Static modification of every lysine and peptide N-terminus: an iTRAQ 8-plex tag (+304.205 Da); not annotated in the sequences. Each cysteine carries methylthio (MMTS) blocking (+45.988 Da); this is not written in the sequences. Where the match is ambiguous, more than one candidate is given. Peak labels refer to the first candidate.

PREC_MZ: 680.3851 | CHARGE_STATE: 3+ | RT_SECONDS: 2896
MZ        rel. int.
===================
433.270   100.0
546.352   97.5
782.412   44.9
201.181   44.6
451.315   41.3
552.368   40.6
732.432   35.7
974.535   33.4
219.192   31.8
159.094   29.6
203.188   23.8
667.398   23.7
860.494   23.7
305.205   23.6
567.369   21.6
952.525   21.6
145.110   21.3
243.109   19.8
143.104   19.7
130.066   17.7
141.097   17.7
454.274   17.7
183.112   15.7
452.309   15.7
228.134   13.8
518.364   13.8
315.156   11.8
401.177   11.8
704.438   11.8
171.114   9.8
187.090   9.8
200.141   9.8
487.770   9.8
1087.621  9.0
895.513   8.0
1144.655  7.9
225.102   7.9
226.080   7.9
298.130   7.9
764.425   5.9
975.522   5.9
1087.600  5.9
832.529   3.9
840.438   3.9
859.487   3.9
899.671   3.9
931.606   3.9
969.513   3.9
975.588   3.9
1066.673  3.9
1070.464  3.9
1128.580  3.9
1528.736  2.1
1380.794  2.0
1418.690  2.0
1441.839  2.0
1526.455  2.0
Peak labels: 451.315 (y1), 552.368 (y2), 667.398 (y3), 782.412 (y4), 895.513 (y5), 952.525 (y6), 433.270 (b1), 546.352 (b2), 732.432 (b3), 860.494 (b4), 974.535 (b5), 1087.621 (b6), 1144.655 (b7), 518.364 (a2), 704.438 (a3), 171.114 (int LG), 200.141 (int NL-CO), 228.134 (int NL), 243.109 (int QN), 159.094 (Imm-W)
Likeliest peptide: QIWQNLGLDDTK
Posterior probability: 0.99
Calculated mass: 2038.1309 Da
Precursor error: +1.3 ppm
Explained intensity: 60%
Residues the ladder does not order: none

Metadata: Material from Homo sapiens was analysed. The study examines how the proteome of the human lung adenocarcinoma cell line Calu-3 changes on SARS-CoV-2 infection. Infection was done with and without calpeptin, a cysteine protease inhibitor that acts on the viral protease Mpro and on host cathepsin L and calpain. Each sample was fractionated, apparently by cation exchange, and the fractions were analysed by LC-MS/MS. Sample details: strain: Calu-3; material: cells. Enzyme: trypsin. The experiment used TripleTOF 5600 as its mass spectrometer.